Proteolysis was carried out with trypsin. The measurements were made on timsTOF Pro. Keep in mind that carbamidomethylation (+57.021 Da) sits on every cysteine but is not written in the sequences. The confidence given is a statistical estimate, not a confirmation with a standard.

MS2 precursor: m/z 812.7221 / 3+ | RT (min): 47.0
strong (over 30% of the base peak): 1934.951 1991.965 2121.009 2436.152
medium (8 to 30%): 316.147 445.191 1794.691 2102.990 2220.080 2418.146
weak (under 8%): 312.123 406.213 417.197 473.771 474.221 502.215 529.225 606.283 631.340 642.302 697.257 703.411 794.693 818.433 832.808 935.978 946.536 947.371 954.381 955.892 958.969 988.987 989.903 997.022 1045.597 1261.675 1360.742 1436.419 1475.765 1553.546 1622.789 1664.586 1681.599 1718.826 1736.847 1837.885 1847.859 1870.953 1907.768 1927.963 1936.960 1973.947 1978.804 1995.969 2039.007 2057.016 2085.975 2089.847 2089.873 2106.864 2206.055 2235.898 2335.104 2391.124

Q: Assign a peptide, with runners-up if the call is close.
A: TDVEGPTNM(ox)DVTDVKDNTITVR
Probability correct: 0.99
Lower-ranked matches: none

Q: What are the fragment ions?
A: 703.41 is y6, 818.43 is y7, 946.54 is y8, 473.77 is y8^2, 1045.60 is y9, 1261.68 is y11, 631.34 is y11^2, 1360.74 is y12, 1475.77 is y13, 1622.79 is y14, 1736.85 is y15, 1837.89 is y16, 1934.95 is y17, 1991.97 is y18, 2121.01 is y19, 2220.08 is y20, 2335.10 is y21, 316.15 is b3, 445.19 is b4, 502.22 is b5, 1718.83 is y15-18, 1870.95 is y17-64, 958.97 is y17-18^2, 1927.96 is y18-64, 1973.95 is y18-18, 2057.02 is y19-64, 2102.99 is y19-18, 417.20 is a4, 474.22 is a5, 2436.15 is precursor
Likely also present: EAEQALLQCCDMEDHAECVK, 3+, precursor 812.67. Ions: 406.21 is y3, 529.23 is b5, 1553.55 is y12, 1681.60 is y13, 1794.69 is y14, 1907.77 is y15, 1978.80 is y16, 2106.86 is y17, 2235.90 is y18